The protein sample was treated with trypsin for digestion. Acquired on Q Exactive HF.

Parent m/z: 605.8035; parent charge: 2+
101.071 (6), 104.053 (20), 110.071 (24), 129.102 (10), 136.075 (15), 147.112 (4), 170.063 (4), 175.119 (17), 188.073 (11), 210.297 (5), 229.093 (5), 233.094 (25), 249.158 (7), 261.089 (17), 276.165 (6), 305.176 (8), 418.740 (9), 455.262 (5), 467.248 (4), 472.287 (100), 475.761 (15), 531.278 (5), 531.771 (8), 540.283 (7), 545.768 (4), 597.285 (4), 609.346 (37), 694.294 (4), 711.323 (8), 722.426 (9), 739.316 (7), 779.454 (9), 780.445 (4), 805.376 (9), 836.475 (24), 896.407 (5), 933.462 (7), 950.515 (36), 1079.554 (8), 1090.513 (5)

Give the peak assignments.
{"M immonium": 104.053, "H immonium": 110.071, "y_1": 175.119, "int NGG": 229.093, "a_2": 233.094, "b_2": 261.089, "y_2": 276.165, "y_5²⁺": 305.176, "y_8²⁺": 418.740, "y_4-NH3": 455.262, "y_9-NH3²⁺": 467.248, "y_4": 472.287, "y_9²⁺": 475.761, "y_10-H2O²⁺": 531.278, "y_10-NH3²⁺": 531.771, "y_10²⁺": 540.283, "precursor-NH3²⁺": 597.285, "y_5": 609.346, "a_7": 711.323, "y_6": 722.426, "b_7": 739.316, "y_7": 779.454, "y_8": 836.475, "y_9": 950.515, "y_10": 1079.554}

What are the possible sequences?
MENGGLHPVTR - confident, 99%